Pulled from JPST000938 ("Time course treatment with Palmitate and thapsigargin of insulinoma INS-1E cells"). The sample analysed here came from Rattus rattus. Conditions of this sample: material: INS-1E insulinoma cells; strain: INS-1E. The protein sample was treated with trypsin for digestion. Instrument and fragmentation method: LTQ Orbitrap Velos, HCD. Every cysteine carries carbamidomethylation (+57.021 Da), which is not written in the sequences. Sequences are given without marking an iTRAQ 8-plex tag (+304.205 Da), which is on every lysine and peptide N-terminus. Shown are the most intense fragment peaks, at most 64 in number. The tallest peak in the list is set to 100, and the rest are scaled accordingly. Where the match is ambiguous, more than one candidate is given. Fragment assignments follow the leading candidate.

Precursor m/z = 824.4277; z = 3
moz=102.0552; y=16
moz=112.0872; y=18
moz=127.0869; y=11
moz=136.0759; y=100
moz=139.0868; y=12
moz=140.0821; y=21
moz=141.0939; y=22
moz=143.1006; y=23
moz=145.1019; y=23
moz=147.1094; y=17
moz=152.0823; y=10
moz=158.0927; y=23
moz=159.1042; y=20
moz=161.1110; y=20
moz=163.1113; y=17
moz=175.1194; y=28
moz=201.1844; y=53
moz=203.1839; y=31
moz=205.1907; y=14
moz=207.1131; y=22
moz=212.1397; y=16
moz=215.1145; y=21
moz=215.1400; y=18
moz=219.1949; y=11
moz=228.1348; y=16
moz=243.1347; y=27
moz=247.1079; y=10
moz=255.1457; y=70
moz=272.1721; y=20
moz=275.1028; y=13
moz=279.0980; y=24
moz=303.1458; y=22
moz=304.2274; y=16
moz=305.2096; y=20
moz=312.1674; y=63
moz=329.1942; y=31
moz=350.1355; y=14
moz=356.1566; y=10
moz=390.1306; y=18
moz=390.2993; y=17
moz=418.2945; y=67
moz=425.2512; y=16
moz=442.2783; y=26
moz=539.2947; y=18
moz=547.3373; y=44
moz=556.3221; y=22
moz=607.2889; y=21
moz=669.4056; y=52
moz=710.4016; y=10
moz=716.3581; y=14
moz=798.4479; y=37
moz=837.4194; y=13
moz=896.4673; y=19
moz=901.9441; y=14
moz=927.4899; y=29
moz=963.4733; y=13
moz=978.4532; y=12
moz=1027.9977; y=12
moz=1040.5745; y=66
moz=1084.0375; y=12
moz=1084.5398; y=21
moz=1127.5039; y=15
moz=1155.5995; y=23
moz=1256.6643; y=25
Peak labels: 102.0552 -> immonium E, 112.0872 -> immonium R-NH3, 136.0759 -> immonium Y, 158.0927 -> y1-NH3+, 175.1194 -> y1+, 215.1400 -> int(LE-CO), 228.1348 -> int(LN), 243.1347 -> int(LE), 255.1457 -> y2-NH3+, 272.1721 -> y2+, 279.0980 -> int(YD), 305.2096 -> intact tag, 312.1674 -> y3-NH3+, 329.1942 -> y3+, 350.1355 -> int(YDA), 390.2993 -> a1+, 418.2945 -> b1+, 425.2512 -> y4-NH3+, 442.2783 -> y4+, 539.2947 -> y5-NH3+, 547.3373 -> b2+, 556.3221 -> y5+, 669.4056 -> y6+, 710.4016 -> b3+, 716.3581 -> b9++, 798.4479 -> y7+, 837.4194 -> b11++, 896.4673 -> b5+, 901.9441 -> b12++, 927.4899 -> y8+, 1040.5745 -> y9+, 1155.5995 -> y10+
What it could be:
- IEYDAYRTDLEELNLGPR - near certain, 99%
Formula: C102[13C]7H171N28[15N]O36; Theoretical neutral mass: 2470.2647 Da; Precursor error: -1.4 ppm; Matched intensity: 63%; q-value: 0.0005; Precursor neutral mass: 2470.261 Da